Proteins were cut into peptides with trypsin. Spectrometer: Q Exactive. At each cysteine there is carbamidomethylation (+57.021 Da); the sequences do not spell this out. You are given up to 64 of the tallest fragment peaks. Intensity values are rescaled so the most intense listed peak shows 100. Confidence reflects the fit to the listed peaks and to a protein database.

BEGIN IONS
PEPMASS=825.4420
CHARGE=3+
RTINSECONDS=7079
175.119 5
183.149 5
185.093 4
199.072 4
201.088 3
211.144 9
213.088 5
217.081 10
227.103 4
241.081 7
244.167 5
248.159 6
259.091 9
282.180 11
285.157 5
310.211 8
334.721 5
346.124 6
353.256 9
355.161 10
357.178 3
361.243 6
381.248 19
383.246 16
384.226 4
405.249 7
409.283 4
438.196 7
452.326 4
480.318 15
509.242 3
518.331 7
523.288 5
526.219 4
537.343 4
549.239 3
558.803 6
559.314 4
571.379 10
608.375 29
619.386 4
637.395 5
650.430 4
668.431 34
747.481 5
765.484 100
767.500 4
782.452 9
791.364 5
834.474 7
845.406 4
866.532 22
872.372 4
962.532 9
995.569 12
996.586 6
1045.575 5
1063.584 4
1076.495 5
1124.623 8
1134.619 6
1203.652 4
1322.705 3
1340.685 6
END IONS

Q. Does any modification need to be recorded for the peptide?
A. None to report.

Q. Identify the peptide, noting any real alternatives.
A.
1) APLVVQPEQTASEEETPPPLLTK 0.99

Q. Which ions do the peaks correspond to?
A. 248.159: y2 | 361.243: y3 | 571.379: y5 | 668.431: y6 | 334.721: y6 2+ | 765.484: y7 | 383.246: y7 2+ | 866.532: y8 | 995.569: y9 | 1124.623: y10 | 1340.685: y12 | 282.180: b3 | 381.248: b4 | 480.318: b5 | 608.375: b6 | 834.474: b8 | 962.532: b9 | 1063.584: b10 | 1134.619: b11 | 650.430: y6-H2O | 747.481: y7-H2O | 1045.575: b10-H2O | 1203.652: b12-H2O | 353.256: a4 | 183.149: int(PL-CO) | 199.072: int(SE-H2O) | 211.144: int(PL) | 217.081: int(SE) | 227.103: int(PE) | 241.081: int(EE-H2O) | 259.091: int(EE) | 310.211: int(PLV) | 346.124: int(SEE) | 355.161: int(QPE) | 405.249: int(PPPL) | 409.283: int(PLVV) | 518.331: int(PPPLL)